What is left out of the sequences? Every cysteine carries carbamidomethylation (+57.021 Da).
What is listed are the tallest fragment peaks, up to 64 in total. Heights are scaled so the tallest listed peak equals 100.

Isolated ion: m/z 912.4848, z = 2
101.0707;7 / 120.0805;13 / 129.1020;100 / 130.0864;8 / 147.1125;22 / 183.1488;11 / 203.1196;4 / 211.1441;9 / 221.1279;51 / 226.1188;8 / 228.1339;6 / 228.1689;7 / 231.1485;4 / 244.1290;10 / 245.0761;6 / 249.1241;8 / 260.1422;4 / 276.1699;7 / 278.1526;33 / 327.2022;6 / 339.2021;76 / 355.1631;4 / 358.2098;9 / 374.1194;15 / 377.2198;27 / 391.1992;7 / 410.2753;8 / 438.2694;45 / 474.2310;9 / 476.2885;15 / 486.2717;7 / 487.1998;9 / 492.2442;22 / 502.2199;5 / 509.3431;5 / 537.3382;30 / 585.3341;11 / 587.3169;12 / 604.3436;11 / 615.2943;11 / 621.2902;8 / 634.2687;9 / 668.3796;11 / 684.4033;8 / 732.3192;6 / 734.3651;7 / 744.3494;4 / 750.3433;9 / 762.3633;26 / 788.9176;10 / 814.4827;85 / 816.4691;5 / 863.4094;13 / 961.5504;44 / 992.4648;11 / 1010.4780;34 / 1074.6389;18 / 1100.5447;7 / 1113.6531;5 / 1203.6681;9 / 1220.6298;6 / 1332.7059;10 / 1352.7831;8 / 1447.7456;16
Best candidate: TFKDEELFPLQVVMK
Certainty: 0.99
Not ruled out: n/a
Formula: C85H134N18O24S; Monoisotopic mass: 1822.9539 Da; Error: +0.6 ppm; Explained intensity: 85%; Backbone bonds with an ion: 12 of 14; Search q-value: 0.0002; Measured neutral mass: 1822.955 Da; Residues the ladder does not order: T1-F2, P9-L10
Fragment annotation: 129.1020 [y1-H2O], 814.4827 [y7], 339.2021 [int(PLQ)], 221.1279 [a2], 438.2694 [int(PLQV)], 961.5504 [y8], 1010.4780 [b8], 278.1526 [y2], 537.3382 [int(PLQVV)], 377.2198 [b3], 492.2442 [b4], 147.1125 [y1], 1074.6389 [y9], 1447.7456 [b12], 476.2885 [y4], 374.1194 [int(DEE)], 863.4094 [b7], 120.0805 [imm(F)], 587.3169 [y5-NH3], 668.3796 [int(PLQVVM)], 992.4648 [b8-H2O], 604.3436 [y5], 183.1488 [int(PL-CO)], 1332.7059 [y11], 244.1290 [int(KD)], 487.1998 [int(DEEL)], 1203.6681 [y10], 750.3433 [b6], 358.2098 [int(LFP)], 474.2310 [b4-H2O], 211.1441 [int(PL)], 130.0864 [y1-NH3], 249.1241 [b2], 621.2902 [b5], 391.1992 [int(FKD)], 276.1699 [int(FK)], 101.0707 [imm(Q)], 486.2717 [int(FPLQ)], 1220.6298 [b10], 732.3192 [b6-H2O], 228.1339 [int(QV)], 327.2022 [int(QVV)], 245.0761 [int(DE)], 260.1422 [y2-H2O]

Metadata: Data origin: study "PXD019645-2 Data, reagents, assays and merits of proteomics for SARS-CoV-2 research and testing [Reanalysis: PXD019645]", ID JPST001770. Cleaved with trypsin. Data were collected on Orbitrap Fusion Lumos.